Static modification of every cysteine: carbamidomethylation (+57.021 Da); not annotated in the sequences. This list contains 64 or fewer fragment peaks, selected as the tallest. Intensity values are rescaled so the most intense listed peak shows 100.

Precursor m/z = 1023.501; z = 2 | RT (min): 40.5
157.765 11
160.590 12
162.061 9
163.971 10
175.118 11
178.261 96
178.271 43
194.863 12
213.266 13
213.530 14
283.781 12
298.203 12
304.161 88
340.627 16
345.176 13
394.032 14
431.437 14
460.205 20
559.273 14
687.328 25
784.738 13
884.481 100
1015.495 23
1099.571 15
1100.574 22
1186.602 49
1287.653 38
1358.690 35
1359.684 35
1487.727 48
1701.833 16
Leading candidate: KTDDVEATSSQPALALDER
How sure: very high, 99%
Modifications: none
Matched intensity: 56%
From protein: Microtubule associated protein 1B (MAP1B, A0A096NBM8)
Position in protein: 1593-1611
Neutral mass: 2044.987 Da
Residues the ladder does not order: K1-D3, S10-Q11, P12-D17
Identified fragments: 175.12 y1 | 304.16 y2 | 884.48 y8 | 1099.57 y10 | 1186.60 y11 | 1287.65 y12 | 1358.69 y13 | 1487.73 y14 | 1701.83 y16 | 345.18 b3 | 460.21 b4 | 559.27 b5 | 1359.68 y13+i

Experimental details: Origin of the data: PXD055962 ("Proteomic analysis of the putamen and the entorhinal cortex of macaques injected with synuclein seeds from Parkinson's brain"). Experimental condition: organism: Papio (baboon). Proteolysis: trypsin. Fragmentation was carried out by HCD, with Orbitrap Fusion Lumos as the instrument.